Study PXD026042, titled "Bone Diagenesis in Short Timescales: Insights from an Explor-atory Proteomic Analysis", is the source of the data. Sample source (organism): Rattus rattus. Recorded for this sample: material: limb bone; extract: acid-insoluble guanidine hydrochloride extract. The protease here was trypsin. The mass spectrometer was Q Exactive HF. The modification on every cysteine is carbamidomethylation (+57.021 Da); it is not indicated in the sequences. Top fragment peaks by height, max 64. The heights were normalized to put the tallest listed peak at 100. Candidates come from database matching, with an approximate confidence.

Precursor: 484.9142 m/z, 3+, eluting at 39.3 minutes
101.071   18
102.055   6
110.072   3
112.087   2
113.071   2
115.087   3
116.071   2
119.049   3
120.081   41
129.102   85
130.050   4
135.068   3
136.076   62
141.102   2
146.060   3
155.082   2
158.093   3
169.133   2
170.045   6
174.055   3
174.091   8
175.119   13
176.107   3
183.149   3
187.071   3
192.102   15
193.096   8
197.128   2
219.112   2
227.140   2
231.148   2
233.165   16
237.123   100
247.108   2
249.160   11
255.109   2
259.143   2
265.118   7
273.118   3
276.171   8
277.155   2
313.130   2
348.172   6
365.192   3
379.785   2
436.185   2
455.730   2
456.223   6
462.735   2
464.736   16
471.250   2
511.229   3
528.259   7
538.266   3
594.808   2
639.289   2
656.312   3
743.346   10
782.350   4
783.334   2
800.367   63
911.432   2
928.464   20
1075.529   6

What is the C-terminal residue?
Arginine (R).

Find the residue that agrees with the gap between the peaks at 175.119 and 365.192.
Gap 190.073: tryptophan (W) with oxidation to kynurenine, residue mass 190.074.

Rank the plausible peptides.
1. TYLFKGSQYW(+3.99)R - probable, 90%

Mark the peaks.
- a2+, 237.123
- y6+, 800.367
- Imm-Y, 136.076
- Imm-F, 120.081
- y7+, 928.464
- Imm-Q, 101.071
- y7++, 464.736
- y1+, 175.119
- YL-CO internal, 249.160
- y5+, 743.346
- FK internal, 276.171
- y3+, 528.259
- b2+, 265.118
- y7-NH3++, 456.223
- y8+, 1075.529
- y2-NH3+, 348.172
- y6-H2O+, 782.350
- y2+, 365.192
- y8++, 538.266
- y3-NH3+, 511.229
- y4+, 656.312
- y1-NH3+, 158.093
- GSQ internal, 273.118
- y6-NH3+, 783.334
- y4-NH3+, 639.289
- b2-H2O+, 247.108
- y7-NH3+, 911.432
- Imm-R-NH3, 112.087
- y7-H2O++, 455.730
- y9++, 594.808
- YL internal, 277.155
- GSQY internal, 436.185
- GSQ-H2O internal, 255.109

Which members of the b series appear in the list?
b2.

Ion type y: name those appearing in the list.
y1, y2, y3, y4, y5, y6, y7, y8 and y9.

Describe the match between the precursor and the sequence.
The theoretical m/z is 484.9139, which gives an error of +0.7 ppm.